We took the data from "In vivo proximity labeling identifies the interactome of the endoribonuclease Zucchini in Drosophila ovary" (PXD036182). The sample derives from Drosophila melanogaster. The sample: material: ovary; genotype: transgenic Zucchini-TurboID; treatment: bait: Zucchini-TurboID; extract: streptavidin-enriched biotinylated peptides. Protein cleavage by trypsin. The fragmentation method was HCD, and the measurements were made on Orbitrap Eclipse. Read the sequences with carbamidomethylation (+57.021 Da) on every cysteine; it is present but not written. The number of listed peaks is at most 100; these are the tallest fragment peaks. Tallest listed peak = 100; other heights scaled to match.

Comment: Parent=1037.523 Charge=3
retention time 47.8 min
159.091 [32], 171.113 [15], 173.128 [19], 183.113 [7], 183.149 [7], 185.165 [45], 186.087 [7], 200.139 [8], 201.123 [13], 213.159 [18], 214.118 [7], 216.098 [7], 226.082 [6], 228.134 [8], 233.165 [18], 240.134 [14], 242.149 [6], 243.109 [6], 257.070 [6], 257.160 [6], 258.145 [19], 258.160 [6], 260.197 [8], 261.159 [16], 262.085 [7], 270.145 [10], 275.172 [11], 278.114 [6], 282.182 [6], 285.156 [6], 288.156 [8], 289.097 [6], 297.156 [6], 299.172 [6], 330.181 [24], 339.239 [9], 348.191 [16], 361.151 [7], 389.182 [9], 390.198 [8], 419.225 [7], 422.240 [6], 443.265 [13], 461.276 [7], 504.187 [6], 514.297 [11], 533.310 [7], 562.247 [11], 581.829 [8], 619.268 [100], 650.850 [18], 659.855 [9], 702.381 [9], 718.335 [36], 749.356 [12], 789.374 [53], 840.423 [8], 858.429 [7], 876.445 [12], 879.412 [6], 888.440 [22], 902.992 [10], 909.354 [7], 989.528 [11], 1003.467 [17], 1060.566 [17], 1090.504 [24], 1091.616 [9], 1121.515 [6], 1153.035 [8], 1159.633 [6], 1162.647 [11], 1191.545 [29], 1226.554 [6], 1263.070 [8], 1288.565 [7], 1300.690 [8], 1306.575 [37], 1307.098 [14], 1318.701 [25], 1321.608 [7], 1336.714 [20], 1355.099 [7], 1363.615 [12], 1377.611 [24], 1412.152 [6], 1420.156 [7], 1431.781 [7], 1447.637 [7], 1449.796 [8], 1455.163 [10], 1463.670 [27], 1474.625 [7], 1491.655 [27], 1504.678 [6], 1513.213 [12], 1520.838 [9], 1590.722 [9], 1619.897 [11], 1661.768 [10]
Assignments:
171.11	internal-AV
173.13	internal-SL-28
183.11	internal-SL-18
186.09	internal-NA
201.12	internal-SL
214.12	internal-VN
228.13	internal-AVG
233.17	a(2)
257.16	y(2)-18
258.15	y(2)-17
261.16	b(2)
270.15	internal-SSI-18
275.17	y(2)
285.16	internal-AVN
288.16	internal-SSI
330.18	b(3)-18
339.24	internal-PIK
348.19	b(3)
390.20	y(3)
443.27	b(4)-18
461.28	b(4)
562.25	y(5)
581.83	b(10)(2+)
619.27	y(6)
659.86	b(12)-18(2+)
702.38	internal-PIKYEA
718.34	y(7)
789.37	y(8)
879.41	y(18)-17(2+)
888.44	y(9)
902.99	b(17)(2+)
1003.47	y(10)
1090.50	y(11)
1091.62	b(9)
1162.65	b(10)
1191.55	y(12)
1288.57	y(13)-18
1306.58	y(13)
1318.70	b(12)-18
1336.71	b(12)
1377.61	y(14)
1431.78	b(13)-18
1449.80	b(13)
1474.63	y(15)-17
1491.66	y(15)
1520.84	b(14)
1590.72	y(16)
1619.90	b(15)
1661.77	y(17)
Peptide call: IFSLPIKYEASSIAVNADTSDVAVGGDDQK (0.99)
Modifications: none; Molecular formula: C136H216N34O49; Bond coverage: 21 of 29; Residues the ladder does not order: I1-F2, P5-E9, G26-D27, Q29-K30